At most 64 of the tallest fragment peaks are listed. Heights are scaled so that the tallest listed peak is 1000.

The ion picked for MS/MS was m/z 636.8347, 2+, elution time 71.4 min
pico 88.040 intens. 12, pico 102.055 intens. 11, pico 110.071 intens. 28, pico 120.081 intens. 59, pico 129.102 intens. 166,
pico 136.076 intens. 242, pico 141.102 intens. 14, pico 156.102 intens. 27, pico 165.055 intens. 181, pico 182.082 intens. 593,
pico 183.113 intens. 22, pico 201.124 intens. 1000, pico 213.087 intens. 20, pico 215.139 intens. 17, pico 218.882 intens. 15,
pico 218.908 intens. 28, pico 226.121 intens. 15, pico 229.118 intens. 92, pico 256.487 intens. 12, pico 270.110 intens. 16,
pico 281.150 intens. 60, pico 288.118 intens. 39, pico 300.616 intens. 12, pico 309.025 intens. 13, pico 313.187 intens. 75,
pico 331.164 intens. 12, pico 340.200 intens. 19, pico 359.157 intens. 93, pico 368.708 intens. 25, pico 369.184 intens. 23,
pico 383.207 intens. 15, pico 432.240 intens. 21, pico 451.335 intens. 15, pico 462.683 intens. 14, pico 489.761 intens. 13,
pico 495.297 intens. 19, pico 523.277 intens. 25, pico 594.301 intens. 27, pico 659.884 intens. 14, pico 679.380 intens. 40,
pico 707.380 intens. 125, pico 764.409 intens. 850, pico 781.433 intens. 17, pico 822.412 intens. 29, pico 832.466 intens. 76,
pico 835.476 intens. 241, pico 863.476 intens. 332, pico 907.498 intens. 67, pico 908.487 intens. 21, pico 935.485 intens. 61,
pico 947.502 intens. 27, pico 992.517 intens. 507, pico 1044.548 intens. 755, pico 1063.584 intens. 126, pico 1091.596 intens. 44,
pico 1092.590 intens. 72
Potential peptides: {"DIPDRPAGIGVY": 0.99}
Modifications: none; Explained intensity: 58%
What each peak is:
m/z 182.082: y1
m/z 281.150: y2
m/z 832.466: y8
m/z 947.502: y9
m/z 1044.548: y10
m/z 229.118: b2
m/z 822.412: b8
m/z 935.485: b9
m/z 992.517: b10
m/z 1091.596: b11
m/z 88.040: a1
m/z 201.124: a2
m/z 907.498: a9
m/z 1063.584: a11
m/z 213.087: internal PD
m/z 495.297: internal PAGIGV
m/z 594.301: internal PDRPAG
m/z 136.076: Y immonium

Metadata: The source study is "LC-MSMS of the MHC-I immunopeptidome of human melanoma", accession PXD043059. Taxon: Homo sapiens. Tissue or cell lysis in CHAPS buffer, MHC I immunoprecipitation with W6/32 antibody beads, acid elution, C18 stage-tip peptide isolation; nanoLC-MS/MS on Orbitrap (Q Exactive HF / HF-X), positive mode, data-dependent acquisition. Conditions of this sample: extract: MHC class I immunoprecipitated peptides. No protease was used to prepare these peptides.